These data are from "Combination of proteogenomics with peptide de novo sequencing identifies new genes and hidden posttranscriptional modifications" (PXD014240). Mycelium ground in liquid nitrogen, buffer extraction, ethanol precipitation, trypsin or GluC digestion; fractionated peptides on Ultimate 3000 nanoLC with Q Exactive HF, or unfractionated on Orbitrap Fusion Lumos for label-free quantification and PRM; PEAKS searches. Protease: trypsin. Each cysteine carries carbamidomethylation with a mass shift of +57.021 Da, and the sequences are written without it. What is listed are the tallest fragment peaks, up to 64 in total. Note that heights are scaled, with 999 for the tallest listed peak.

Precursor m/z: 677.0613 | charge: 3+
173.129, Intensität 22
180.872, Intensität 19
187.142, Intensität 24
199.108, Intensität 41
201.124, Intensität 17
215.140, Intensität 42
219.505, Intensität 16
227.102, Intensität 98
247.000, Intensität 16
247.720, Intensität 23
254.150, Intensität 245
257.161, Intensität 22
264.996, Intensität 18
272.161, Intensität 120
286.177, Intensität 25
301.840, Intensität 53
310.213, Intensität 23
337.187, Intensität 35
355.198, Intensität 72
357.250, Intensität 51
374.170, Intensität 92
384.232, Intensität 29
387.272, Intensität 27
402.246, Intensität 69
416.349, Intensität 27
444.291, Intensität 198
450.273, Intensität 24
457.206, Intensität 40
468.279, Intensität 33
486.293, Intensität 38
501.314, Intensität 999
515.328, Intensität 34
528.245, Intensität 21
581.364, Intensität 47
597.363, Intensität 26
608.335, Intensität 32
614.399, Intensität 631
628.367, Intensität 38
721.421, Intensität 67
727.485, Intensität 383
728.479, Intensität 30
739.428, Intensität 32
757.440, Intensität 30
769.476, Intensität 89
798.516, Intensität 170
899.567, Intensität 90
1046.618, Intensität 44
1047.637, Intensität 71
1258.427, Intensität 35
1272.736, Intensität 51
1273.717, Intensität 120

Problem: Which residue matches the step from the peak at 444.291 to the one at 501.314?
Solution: A residue mass of 57.021, that of glycine (G), matches the observed gap of 57.023.

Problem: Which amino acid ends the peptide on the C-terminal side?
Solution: Residue: valine (V).

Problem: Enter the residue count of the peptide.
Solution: 20 residues.

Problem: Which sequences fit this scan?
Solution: ASLLTLSAPEFTALIGGLRV
Assignment confidence: 99%

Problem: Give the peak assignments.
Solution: int. SL-CO 173.129, int. LT-CO 187.142, int. PE-CO 199.108, int. SL 201.124, int. LT 215.140, int. PE 227.102, b3-H2O 254.150, y2-NH3 257.161, b3 272.161, int. TAL 286.177, int. PEF 374.170, y3 387.272, y4 444.291, b5-H2O 468.279, b5 486.293, y5 501.314, b6-H2O 581.364, y6-NH3 597.363, y6 614.399, y12-NH3^2+ 628.367, y7 727.485, b8-H2O 739.428, b8 757.440, y8 798.516, y9 899.567, y10 1046.618, y12 1272.736

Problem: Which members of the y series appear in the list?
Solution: y3, y4, y5, y6, y7, y8, y9, y10 and y12.